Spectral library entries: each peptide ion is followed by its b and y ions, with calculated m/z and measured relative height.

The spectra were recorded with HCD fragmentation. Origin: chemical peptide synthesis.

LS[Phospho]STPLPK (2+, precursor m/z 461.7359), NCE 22
147.113	210	y1
244.166	999	y2
281.090	420	b2
357.250	70	y3
454.302	609	y4
469.169	90	b4
555.350	180	y5
642.382	919	y6
679.306	120	b6
809.380	909	y7

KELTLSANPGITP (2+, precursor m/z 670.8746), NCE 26
116.071	509	y1
217.118	999	y2
371.229	30	b3
429.240	20	b8++
472.277	30	b4
477.766	30	b9++
484.277	180	y5
506.277	230	b10++
562.819	120	b11++
585.361	100	b5
598.320	20	y6
613.343	529	b12++
672.393	30	b6
743.430	70	b7
857.473	320	b8
1011.547	290	b10
1124.631	549	b11
1225.679	220	b12

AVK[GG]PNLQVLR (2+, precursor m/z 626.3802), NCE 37
171.113	20	b2
175.119	70	y1
288.203	20	y2
387.271	30	y3
413.251	160	b3
420.259	20	y7++
515.330	30	y4
541.327	40	y8++
628.414	40	y5
742.457	70	y6
839.510	999	y7
1081.648	80	y8

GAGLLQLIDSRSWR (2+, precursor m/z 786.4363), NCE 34
129.066	40	b2
175.119	490	y1
186.087	250	b3
299.171	529	b4
361.198	90	y2
412.255	340	b5
448.230	180	y3
460.241	20	y7++
516.783	70	y8++
540.314	160	b6
580.812	130	y9++
604.331	20	y4
637.354	220	y10++
653.398	180	b7
691.363	999	y5
693.896	80	y11++
722.407	180	y12++
757.926	50	y13++
766.482	80	b8
806.390	160	y6
881.509	150	b9
919.474	110	y7
1032.558	100	y8
1124.642	80	b11
1160.617	80	y9
1211.674	70	b12
1273.701	50	y10
1397.754	130	b13

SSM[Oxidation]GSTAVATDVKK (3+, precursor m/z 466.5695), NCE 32
147.113	140	y1
175.071	140	b2
187.642	40	y3++
275.208	220	y2
295.679	100	y5++
322.107	30	b3
331.198	160	y6++
374.276	220	y3
379.128	70	b4
380.732	50	y7++
489.303	200	y4
538.801	90	y11++
567.208	50	b6
590.351	519	y5
612.319	100	y12++
638.245	110	b7
655.835	20	y13++
661.388	999	y6
760.456	310	y7
831.493	130	y8
932.541	60	y9
1019.573	30	y10
1076.595	40	y11

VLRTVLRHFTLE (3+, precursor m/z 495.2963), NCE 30
148.060	400	y1
261.145	200	y2
369.261	30	b3
419.785	70	b7++
488.314	300	b8++
561.848	709	b9++
612.372	999	b10++
636.365	20	y10++
668.914	719	b11++
838.562	10	b7

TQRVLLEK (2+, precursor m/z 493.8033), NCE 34
147.113	829	y1
230.114	100	b2
243.145	50	b4++
276.155	280	y2
299.687	100	b5++
356.229	40	b6++
386.215	220	b3
389.239	130	y3
420.751	10	b7++
443.279	40	y7++
485.283	360	b4
502.324	60	y4
598.367	849	b5
601.392	50	y5
711.451	999	b6
757.493	100	y6
840.494	849	b7
885.552	40	y7

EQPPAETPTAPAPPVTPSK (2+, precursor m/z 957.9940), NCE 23
258.108	20	b2
331.198	30	y3
432.245	20	y4
652.294	20	b6
725.419	40	y7
753.341	30	b7
829.443	999	y17++
893.509	60	y9
1022.479	20	b10
1162.647	90	y12
1190.569	10	b12
1263.694	40	y13
1392.737	10	y14
1560.827	10	y16

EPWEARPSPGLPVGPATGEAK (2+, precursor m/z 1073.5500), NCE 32
147.113	130	y1
218.150	410	y2
347.193	90	y3
404.214	340	y4
413.182	40	b3
505.262	470	y5
542.225	50	b4
576.299	40	y6
610.807	40	b11++
613.262	30	b5
673.352	400	y7
730.373	909	y8
769.363	260	b6
802.941	150	y17++
829.441	60	y9
867.463	60	y18++
926.494	999	y10
953.448	90	b8
960.502	70	y19++
964.979	60	b19++
1000.497	80	b20++
1009.029	689	y20++
1039.578	50	y11
1107.522	100	b10
1220.606	779	b11
1377.737	180	y15
1416.727	410	b13
1473.749	270	b14
1533.838	60	y16
1604.875	70	y17
1641.838	100	b16
1733.918	50	y18
1742.886	50	b17
1799.907	60	b18
1928.950	70	b19

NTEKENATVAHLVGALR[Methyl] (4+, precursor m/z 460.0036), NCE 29
189.135	110	y1
216.098	110	b2
237.121	10	b4++
265.176	10	y5++
302.219	40	y2
317.203	30	y9+++
321.719	10	y6++
350.885	30	y10+++
373.256	70	y3
390.248	470	y7++
425.767	440	y8++
430.277	959	y4
473.235	20	b4
475.301	470	y9++
498.291	170	y14+++
525.825	649	y10++
529.346	999	y5
541.306	90	y15+++
561.343	170	y11++
574.988	180	y16+++
602.278	30	b5
618.365	130	y12++
642.430	579	y6
682.886	220	y13++
716.321	30	b6
746.933	70	y14++
779.489	150	y7
850.526	140	y8
949.594	10	y9

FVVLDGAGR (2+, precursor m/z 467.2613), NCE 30
175.119	20	y1
232.140	10	y2
247.144	450	b2
346.213	80	b3
360.199	350	y4
475.226	360	y5
588.310	519	y6
687.378	999	y7
786.447	70	y8

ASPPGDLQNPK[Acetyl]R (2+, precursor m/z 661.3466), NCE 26
442.277	10	y3
533.786	30	y9++
582.312	999	y10++
625.828	10	y11++
797.463	10	y6
1066.564	50	y9

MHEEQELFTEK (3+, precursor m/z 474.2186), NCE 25
147.113	130	y1
262.639	120	y4++
269.107	100	b2
276.155	70	y2
319.181	80	y5++
328.129	80	b5++
377.203	280	y3
392.650	120	b6++
398.149	60	b3
524.271	999	y4
527.192	170	b4
637.356	420	y5
655.250	270	b5
766.398	180	y6
784.293	659	b6
897.377	70	b7

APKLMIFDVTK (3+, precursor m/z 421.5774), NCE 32
147.113	320	y1
169.097	90	b2
248.160	939	y2
297.192	100	b3
305.166	80	y5++
347.229	460	y3
410.276	370	b4
462.256	809	y4
541.317	919	b5
547.818	70	y9++
596.344	60	y10++
609.324	999	y5
654.401	300	b6
722.408	210	y6
853.449	130	y7
916.496	20	b8
966.533	180	y8
1094.628	20	y9